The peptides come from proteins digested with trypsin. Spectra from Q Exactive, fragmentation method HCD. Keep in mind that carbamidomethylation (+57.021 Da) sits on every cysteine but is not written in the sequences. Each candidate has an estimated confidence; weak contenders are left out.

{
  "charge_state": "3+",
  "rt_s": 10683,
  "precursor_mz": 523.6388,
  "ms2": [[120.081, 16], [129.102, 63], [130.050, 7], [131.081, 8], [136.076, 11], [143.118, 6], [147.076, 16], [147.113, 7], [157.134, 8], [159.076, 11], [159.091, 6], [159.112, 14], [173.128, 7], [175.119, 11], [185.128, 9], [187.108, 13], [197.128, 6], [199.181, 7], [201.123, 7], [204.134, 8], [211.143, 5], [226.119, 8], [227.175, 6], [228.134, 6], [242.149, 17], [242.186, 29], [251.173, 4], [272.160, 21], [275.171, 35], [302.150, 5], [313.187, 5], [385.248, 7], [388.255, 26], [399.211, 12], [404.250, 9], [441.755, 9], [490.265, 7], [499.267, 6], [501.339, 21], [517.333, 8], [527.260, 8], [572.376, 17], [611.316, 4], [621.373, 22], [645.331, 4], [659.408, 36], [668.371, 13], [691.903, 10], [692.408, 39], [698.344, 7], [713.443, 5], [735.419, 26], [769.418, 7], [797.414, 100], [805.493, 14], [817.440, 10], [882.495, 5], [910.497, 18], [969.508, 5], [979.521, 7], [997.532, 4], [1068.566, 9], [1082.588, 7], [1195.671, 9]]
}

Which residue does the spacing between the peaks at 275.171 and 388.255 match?
The gap amounts to 113.084; the matching residue is leucine or isoleucine (L/I) at residue mass 113.084.

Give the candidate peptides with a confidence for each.
1. VSIRPDEISAILKQ: high

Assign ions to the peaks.
147.08 is y1, 275.17 is y2, 388.26 is y3, 501.34 is y4, 251.17 is y4++, 572.38 is y5, 659.41 is y6, 691.90 is y12++, 735.42 is y13++, 187.11 is b2, 668.37 is b6, 797.41 is b7, 399.21 is b7++, 910.50 is b8, 997.53 is b9, 499.27 is b9++, 1068.57 is b10, 130.05 is y1-NH3, 979.52 is b9-H2O, 490.27 is b9-H2O++, 159.11 is a2, 769.42 is a7, 131.08 is int. SA-CO, 157.13 is int. AI-CO, 159.08 is int. SA, 173.13 is int. SI-CO, 185.13 is int. AI, 199.18 is int. IL-CO, 201.12 is int. SI, 227.18 is int. IL, 242.19 is int. LK, 272.16 is int. ISA

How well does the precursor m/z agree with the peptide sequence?
Expected m/z 523.6384; deviation +0.8 ppm.

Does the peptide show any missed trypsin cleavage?
The number of missed sites is 1: after K13.